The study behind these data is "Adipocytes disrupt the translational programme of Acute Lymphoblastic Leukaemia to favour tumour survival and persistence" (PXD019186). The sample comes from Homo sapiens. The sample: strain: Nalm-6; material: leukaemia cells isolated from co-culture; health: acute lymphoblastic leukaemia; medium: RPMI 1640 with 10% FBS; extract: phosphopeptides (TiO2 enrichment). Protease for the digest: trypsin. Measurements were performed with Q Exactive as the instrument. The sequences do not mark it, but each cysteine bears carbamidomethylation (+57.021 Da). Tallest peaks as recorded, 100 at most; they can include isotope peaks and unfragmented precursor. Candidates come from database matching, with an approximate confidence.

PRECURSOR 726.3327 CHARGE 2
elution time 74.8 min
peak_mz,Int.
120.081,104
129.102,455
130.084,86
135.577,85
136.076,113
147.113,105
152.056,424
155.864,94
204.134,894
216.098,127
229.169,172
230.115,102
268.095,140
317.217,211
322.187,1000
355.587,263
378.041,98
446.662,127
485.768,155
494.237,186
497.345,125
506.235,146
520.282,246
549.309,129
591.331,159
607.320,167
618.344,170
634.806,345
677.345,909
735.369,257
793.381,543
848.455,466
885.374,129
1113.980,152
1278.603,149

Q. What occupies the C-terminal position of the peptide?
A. Lysine, symbol K.

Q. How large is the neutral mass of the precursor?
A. Neutral mass: 1450.651 Da; formula: (m/z − 1.00728) × 2.

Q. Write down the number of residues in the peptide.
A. Residues: 13.

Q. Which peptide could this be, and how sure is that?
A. IS(ph)DAHLADTMIGK
Confidence: secure
Other possibilities: none in contention

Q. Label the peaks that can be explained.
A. internal AHL = 322.187 | prec-H3PO4(2+) = 677.345 | y2 = 204.134 | y8 = 848.455 | y1-H2O = 129.102 | y7 = 735.369 | y3 = 317.217 | b5-H3PO4 = 506.235 | y5 = 549.309 | y1 = 147.113 | y1-NH3 = 130.084

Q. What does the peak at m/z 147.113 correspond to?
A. You are looking at y1 at m/z 147.113, which corresponds to the last residue (K), charge 1+.

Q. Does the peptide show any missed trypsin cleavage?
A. Zero missed sites.

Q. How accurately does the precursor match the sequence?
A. Calculated m/z 726.3336 implies an error of -1.3 ppm.

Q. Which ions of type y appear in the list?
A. y1, y2, y3, y5, y7 and y8.